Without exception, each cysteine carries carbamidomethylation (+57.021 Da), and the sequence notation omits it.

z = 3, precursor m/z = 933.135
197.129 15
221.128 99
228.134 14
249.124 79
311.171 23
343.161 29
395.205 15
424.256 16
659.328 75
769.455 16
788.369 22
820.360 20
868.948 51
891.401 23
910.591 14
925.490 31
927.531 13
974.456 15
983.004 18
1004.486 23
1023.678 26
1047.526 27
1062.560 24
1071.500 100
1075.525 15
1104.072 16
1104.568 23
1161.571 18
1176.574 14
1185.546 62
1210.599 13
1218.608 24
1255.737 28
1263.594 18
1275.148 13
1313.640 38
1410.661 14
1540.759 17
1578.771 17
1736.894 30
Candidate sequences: {"TFLNDLEDLPVNIKNPWEPNSWR": 0.99}
Molecular formula: C128H189N33O38 | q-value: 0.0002 | Measured neutral mass: 2796.383 Da | Residues the ladder does not order: T1-F2, P10-V11, N12-I13, P19-R23
Marked peaks: 197.129 int(PV), 221.128 a(2), 228.134 int(LN), 249.124 b(2), 311.171 int(PVN), 343.161 int(LND), 424.256 int(LPVN), 659.328 y(5), 788.369 y(6), 868.948 y(14)²⁺, 925.490 y(15)²⁺, 974.456 y(7), 983.004 y(16)²⁺, 1047.526 y(17)²⁺, 1071.500 y(8), 1104.072 y(18)²⁺, 1104.568 y(18)²⁺ isotope, 1161.571 y(19)²⁺, 1185.546 y(9), 1210.599 b(21)-NH3²⁺, 1218.608 y(20)²⁺, 1275.148 y(21)²⁺, 1313.640 y(10), 1540.759 y(12), 1736.894 y(14)
Another precursor seems to contribute: KVVAAAVTLGIPTPAFSTALAFYDGYR, charge 3, m/z 933.84; its peaks: 395.205 y(3), 820.360 y(6), 891.401 y(7), 1004.486 y(8), 1075.525 y(9), 1176.574 y(10), 1578.771 y(14)

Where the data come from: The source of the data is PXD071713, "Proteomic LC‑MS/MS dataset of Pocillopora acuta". Species of origin: Pocillopora acuta. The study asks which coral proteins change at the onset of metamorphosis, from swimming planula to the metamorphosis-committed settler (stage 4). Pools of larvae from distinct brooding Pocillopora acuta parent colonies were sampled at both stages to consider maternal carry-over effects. Pools of 10 larvae extracted with TFA and neutralised with Tris, reduced (TCEP), alkylated (chloroacetamide), trypsin-digested and C18-desalted. NanoLC on CSH C18 with a 45 min gradient, Q Exactive HF, positive ESI, Top20 DDA. Recorded for this sample: material: whole larvae (pool of 10); time: stage 4 settler. The proteins had been digested by trypsin. Note that the data were acquired on Q Exactive HF with HCD fragmentation.